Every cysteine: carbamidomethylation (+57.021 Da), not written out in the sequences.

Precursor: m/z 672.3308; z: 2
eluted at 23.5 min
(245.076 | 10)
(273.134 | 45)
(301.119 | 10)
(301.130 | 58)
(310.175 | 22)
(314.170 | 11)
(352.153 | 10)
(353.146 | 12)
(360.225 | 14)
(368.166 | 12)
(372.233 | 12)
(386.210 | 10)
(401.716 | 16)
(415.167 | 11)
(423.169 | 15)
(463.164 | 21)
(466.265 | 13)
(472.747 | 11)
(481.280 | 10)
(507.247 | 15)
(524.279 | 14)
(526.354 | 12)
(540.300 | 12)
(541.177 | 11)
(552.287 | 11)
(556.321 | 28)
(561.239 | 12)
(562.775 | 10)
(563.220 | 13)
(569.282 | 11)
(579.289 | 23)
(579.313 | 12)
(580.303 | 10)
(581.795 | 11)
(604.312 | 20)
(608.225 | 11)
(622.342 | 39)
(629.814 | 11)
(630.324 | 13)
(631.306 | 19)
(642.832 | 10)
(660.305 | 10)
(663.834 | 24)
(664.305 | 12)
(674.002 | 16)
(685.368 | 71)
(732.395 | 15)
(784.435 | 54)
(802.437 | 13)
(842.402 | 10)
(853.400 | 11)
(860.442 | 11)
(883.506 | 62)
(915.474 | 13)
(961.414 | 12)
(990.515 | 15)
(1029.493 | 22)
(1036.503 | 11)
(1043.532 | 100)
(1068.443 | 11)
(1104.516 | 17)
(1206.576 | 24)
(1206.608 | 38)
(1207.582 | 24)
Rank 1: HYCVVENPAVR
Probability: 0.99
Monoisotopic mass: 1342.6452 Da
Mass error: +1.4 ppm
Intensity explained: 38%
Order not fixed by the main ion series: N7-R11
Peak assignments:
- y5, 556.321
- y6, 685.368
- y7, 784.435
- y8, 883.506
- y9, 1043.532
- y10, 1206.608
- b2, 301.130
- a2, 273.134
- int. YCV, 423.169

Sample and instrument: This sample is of Adineta vaga origin. Sample conditions: material: whole animal soluble protein extract. enzyme=trypsin. MS used: timsTOF Pro.